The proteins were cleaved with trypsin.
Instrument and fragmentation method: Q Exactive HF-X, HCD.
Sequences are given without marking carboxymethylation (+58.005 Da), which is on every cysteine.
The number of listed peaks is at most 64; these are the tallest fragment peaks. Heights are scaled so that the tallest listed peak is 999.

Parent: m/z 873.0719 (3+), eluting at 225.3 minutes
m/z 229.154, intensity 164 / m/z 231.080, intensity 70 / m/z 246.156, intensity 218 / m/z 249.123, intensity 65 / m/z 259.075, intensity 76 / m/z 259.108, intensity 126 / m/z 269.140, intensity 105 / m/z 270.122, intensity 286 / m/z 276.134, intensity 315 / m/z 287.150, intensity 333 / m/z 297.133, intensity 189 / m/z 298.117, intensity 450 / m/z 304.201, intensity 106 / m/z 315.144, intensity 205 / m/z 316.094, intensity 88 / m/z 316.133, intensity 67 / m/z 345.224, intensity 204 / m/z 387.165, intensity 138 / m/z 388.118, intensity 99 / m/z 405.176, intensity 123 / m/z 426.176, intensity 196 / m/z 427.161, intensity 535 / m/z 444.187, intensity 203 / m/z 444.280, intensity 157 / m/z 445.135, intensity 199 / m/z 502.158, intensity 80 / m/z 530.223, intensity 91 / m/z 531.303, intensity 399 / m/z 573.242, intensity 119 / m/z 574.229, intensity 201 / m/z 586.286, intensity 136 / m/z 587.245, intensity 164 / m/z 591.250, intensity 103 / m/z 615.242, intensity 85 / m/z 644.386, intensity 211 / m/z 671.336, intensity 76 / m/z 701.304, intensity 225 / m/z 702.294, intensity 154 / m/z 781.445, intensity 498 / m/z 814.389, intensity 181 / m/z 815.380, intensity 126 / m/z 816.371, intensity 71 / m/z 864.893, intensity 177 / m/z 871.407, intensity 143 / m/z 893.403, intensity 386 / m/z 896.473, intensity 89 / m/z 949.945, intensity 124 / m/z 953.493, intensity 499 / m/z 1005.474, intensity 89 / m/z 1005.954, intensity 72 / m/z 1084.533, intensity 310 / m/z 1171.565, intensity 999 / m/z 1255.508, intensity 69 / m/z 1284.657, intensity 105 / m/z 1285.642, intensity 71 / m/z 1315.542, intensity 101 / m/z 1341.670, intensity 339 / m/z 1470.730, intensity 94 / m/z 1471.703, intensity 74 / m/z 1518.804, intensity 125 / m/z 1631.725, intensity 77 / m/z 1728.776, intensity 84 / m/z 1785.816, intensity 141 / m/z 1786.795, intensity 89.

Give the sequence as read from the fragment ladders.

The 3+ precursor ion, m/z 873.0719, has neutral mass 2616.194 Da.

y ladder as read from the C-terminus, with water plus a proton (19.018) as the base:
y2 246.156: +227.138 = possibly A + R, or L/I + N, or Q + V
y3 345.224: +99.068 = V
y4 531.303: +186.079 = W
y5 644.386: +113.083 = L/I
y6 781.445: +137.059 = H
y7 896.473: +115.028 = D
y8 953.493: +57.020 = G
y9 1084.533: +131.040 = M
y10 1171.565: +87.032 = S
y11 1284.657: +113.092 = L/I
y12 1341.670: +57.013 = G
y14 1631.725: +290.055 = possibly C(+58.01) + E
y15 1728.776: +97.051 = P
y16 1785.816: +57.040 = G
Interval from the last y ion to the full peptide (MH+): 831.39 = a gap, left open

b series from the N-terminal end, starting value H+ (1.007):
b2 315.144: +314.137 = possibly Q + W
b3 444.187: +129.043 = E
b4 591.250: +147.063 = F

b 591.250 plus y 1785.816 differs from the neutral mass plus two protons by 241.14 = possibly L/I + Q

The steps fix [314.137]EF[241.14]GP[290.055]GLSMGDHLWV[227.138], where a mass stands for residues that they leave open. L is written for L/I.

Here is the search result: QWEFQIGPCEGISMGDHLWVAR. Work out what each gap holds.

314.137: QW, 314.138 by calculation
241.14: QI, 241.143 by calculation
290.055: C(+58.01)E, 290.057 by calculation
227.138: AR, 227.138 by calculation
Its calculated mass is 2616.189 Da, and the precursor gives 2616.194.

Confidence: secure
Marked peaks: 231.080 -> int. PC-CO, 246.156 -> y2, 259.075 -> int. PC, 276.134 -> int. FQ, 287.150 -> a2, 297.133 -> b2-H2O, 298.117 -> b2-NH3, 315.144 -> b2, 316.094 -> int. GPC, 345.224 -> y3, 387.165 -> int. EFQ-H2O, 388.118 -> int. PCE, 405.176 -> int. EFQ, 426.176 -> b3-H2O, 427.161 -> b3-NH3, 444.187 -> b3, 445.135 -> int. GPCE, 531.303 -> y4, 573.242 -> b4-H2O, 574.229 -> b4-NH3, 586.286 -> y10(2+), 591.250 -> b4, 644.386 -> y5, 671.336 -> y12(2+), 701.304 -> b5-H2O, 781.445 -> y6, 814.389 -> b6-H2O, 816.371 -> y14(2+), 864.893 -> y15(2+), 871.407 -> b7-H2O, 893.403 -> y16(2+), 896.473 -> y7, 949.945 -> y17(2+), 953.493 -> y8, 1084.533 -> y9, 1171.565 -> y10, 1284.657 -> y11, 1315.542 -> b11-H2O, 1341.670 -> y12, 1631.725 -> y14, 1728.776 -> y15, 1785.816 -> y16